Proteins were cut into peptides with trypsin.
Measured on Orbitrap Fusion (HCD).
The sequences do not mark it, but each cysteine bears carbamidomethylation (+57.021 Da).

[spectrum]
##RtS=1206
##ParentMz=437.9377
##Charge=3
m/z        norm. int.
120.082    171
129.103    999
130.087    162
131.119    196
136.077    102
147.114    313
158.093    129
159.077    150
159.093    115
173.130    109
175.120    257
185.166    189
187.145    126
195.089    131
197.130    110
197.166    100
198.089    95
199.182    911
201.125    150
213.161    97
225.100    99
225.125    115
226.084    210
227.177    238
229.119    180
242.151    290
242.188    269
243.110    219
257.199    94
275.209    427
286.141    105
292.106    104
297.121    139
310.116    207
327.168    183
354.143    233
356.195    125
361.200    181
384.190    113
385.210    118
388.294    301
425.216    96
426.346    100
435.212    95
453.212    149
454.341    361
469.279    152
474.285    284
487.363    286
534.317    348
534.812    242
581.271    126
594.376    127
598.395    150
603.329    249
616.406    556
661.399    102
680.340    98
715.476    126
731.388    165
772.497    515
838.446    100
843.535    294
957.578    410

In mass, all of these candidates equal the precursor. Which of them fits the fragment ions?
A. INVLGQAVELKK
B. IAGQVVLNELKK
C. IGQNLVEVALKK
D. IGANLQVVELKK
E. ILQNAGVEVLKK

E, peptide ILQNAGVEVLKK. The b and y ions that match come to 4 for A, 6 for B, 3 for C, 9 for D and 11 for E.

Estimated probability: 99%
Fragment annotation: {"y1-H2O+": 129.103, "y1-NH3+": 130.087, "y1+": 147.114, "a2+": 199.182, "b2+": 227.177, "internal NAG": 243.110, "y2-H2O+": 257.199, "y2+": 275.209, "internal GVE": 286.141, "internal LQN": 356.195, "internal GVEV": 385.210, "y3+": 388.294, "b4+": 469.279, "y4+": 487.363, "y10-H2O++": 534.317, "y10-NH3++": 534.812, "y5-H2O+": 598.395, "y5+": 616.406, "y6+": 715.476, "y7+": 772.497, "y8+": 843.535, "y9+": 957.578}